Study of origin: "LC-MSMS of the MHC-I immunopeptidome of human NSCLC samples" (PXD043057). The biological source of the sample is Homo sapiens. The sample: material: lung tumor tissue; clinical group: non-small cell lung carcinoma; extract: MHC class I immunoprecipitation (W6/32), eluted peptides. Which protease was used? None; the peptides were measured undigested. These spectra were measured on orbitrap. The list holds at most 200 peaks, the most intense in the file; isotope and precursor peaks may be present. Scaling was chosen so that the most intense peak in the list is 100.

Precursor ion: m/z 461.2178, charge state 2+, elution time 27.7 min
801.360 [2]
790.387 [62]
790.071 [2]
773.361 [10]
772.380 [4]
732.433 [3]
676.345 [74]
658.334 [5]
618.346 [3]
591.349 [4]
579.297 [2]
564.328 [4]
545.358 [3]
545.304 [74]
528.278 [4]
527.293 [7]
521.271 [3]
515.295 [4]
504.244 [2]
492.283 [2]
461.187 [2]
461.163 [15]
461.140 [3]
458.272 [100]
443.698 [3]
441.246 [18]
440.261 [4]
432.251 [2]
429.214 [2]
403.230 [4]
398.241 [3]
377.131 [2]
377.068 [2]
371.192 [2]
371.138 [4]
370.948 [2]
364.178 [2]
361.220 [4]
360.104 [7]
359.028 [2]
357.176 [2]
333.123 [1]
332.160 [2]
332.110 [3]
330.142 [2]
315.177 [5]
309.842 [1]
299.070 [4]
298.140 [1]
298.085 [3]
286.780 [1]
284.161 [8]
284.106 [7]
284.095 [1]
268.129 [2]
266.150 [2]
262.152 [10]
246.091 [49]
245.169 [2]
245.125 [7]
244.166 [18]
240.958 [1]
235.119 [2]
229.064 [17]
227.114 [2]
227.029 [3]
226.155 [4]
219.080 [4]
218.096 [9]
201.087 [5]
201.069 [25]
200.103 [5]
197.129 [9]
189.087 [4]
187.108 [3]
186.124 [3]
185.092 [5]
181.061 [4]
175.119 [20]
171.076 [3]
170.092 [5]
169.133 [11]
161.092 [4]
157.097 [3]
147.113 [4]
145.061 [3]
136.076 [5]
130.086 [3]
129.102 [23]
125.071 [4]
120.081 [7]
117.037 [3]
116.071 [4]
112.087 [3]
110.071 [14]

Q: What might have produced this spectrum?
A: MNMSPVSR
Posterior probability: 99%

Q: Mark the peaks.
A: [(112.087, "immonium R-NH3"), (157.097, "int(SP-CO)"), (169.133, "int(PV-CO)"), (175.119, "y1"), (185.092, "int(SP)"), (187.108, "int(VS)"), (197.129, "int(PV)"), (201.069, "int(MS-H2O)"), (218.096, "a2"), (219.080, "int(MS)"), (229.064, "b2-NH3"), (245.125, "y2-NH3"), (246.091, "b2"), (262.152, "y2"), (266.150, "int(SPV-H2O)"), (284.161, "int(SPV)"), (333.123, "int(NMS)"), (360.104, "b3-NH3"), (361.220, "y3"), (371.192, "int(SPVS)"), (377.131, "b3"), (440.261, "y4-H2O"), (441.246, "y4-NH3"), (458.272, "y4"), (527.293, "y5-H2O"), (528.278, "y5-NH3"), (545.304, "y5"), (658.334, "y6-H2O"), (676.345, "y6"), (772.380, "y7-H2O"), (773.361, "y7-NH3"), (790.387, "y7")]

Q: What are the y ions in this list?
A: y1, y2, y3, y4, y5, y6 and y7.